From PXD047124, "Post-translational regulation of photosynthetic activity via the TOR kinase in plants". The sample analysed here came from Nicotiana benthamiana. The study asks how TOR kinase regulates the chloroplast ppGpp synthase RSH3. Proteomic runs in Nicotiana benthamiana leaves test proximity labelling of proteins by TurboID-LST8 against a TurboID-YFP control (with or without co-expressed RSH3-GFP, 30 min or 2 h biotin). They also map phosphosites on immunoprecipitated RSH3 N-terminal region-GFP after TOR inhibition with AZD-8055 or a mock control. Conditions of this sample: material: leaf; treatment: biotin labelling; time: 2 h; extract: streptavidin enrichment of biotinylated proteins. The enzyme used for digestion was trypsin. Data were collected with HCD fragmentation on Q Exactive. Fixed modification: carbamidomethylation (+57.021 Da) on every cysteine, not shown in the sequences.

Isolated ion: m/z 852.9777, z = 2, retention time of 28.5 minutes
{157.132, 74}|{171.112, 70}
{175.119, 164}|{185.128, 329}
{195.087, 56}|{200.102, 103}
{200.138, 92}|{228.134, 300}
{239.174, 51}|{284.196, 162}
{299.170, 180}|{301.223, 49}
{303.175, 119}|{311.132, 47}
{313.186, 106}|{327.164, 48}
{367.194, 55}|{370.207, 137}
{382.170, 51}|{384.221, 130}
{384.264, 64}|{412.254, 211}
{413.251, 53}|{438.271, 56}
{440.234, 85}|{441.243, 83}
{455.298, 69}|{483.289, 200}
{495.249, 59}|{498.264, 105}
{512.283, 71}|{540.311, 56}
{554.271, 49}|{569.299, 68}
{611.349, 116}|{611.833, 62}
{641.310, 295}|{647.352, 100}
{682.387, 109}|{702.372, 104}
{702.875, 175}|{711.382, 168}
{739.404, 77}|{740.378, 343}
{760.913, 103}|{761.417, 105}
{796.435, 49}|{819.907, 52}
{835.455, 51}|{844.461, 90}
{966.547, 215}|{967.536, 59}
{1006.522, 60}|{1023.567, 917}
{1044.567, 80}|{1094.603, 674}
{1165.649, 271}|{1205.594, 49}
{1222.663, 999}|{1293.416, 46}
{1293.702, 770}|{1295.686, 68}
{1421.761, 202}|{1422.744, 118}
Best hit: IAVQAGAAGIIVSNHGAR, 0.50 or LAVQAGAAGIIVSNHGAR, 0.50
Leucine and isoleucine cannot be told apart here.
Precursor neutral mass: 1703.941 Da
Interpreted peaks for the first candidate:
  175.119 y1
  303.175 y3
  440.234 y4
  554.271 y5
  641.310 y6
  740.378 y7
  966.547 y9
  1023.567 y10
  512.283 y10 2+
  1094.603 y11
  1165.649 y12
  1222.663 y13
  611.833 y13 2+
  1293.702 y14
  647.352 y14 2+
  1421.761 y15
  711.382 y15 2+
  760.913 y16 2+
  796.435 y17 2+
  185.128 b2
  284.196 b3
  412.254 b4
  483.289 b5
  540.311 b6
  611.349 b7
  682.387 b8
  739.404 b9
  702.372 y15-H2O 2+
  702.875 y15-NH3 2+
  835.455 b10-NH3
  157.132 a2
  455.298 a5
  844.461 precursor-NH3 2+
  171.112 AV internal
  195.087 HG internal
  200.102 QA internal
  200.138 VQ-CO internal
  228.134 VQ internal
  299.170 AVQ internal
  313.186 AAGI internal
  370.207 AVQA internal
  761.417 y16 2+ M+1